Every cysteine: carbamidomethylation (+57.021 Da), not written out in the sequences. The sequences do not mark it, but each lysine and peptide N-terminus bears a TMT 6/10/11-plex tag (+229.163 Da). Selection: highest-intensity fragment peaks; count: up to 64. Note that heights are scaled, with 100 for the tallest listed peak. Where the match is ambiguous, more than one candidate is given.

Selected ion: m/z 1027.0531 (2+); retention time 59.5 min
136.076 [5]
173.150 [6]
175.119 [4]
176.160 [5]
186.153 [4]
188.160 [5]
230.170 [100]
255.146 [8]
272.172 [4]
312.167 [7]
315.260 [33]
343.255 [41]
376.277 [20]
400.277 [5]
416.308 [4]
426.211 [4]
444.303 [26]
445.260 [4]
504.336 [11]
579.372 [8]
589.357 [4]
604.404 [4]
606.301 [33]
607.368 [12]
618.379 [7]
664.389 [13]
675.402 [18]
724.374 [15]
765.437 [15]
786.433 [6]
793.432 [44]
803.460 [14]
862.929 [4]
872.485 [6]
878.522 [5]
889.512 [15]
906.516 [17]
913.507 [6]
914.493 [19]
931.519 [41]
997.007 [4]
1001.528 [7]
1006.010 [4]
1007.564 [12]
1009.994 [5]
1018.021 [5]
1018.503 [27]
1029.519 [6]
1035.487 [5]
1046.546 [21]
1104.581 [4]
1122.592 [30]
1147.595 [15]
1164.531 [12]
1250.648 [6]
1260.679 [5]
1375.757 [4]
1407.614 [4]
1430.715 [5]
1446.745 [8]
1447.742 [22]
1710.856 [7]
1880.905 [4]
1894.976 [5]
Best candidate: ITYGEITDQQGNQK - near certain
Precursor error: +1.1 ppm
Explained intensity: 70%
Backbone bonds with an ion: 13 of 13
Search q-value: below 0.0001
From protein: Single-stranded DNA-binding protein, mitochondrial (mtSSB, P54622)
Protein positions: 115-128
Organism: Drosophila melanogaster
Neutral mass: 2052.092 Da
Order taken from the database: none
Fragment assignments: 136.076 (Imm-Y); 230.170 (tag ion); 315.260 (a1); 343.255 (b1); 376.277 (y1); 416.308 (a2); 444.303 (b2); 504.336 (y2); 579.372 (a3); 589.357 (b3-H2O); 607.368 (b3); 618.379 (y3); 664.389 (b4); 675.402 (y4); 765.437 (a5); 786.433 (y5-NH3); 793.432 (b5); 803.460 (y5); 878.522 (a6); 906.516 (b6); 914.493 (y6-NH3); 931.519 (y6); 1007.564 (b7); 1029.519 (y7-NH3); 1046.546 (y7); 1104.581 (b8-H2O); 1122.592 (b8); 1147.595 (y8); 1250.648 (b9); 1260.679 (y9); 1446.745 (y11); 1710.856 (y13)

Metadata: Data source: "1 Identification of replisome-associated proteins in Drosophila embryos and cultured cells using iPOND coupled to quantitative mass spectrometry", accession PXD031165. Sample from Drosophila melanogaster. Sample conditions: extract: iPOND streptavidin pull-down of EdU-labelled nascent chromatin; multiplexed conditions: EdU pulse and thymidine chase replicates. Cleavage enzyme: trypsin. Fragmented by HCD.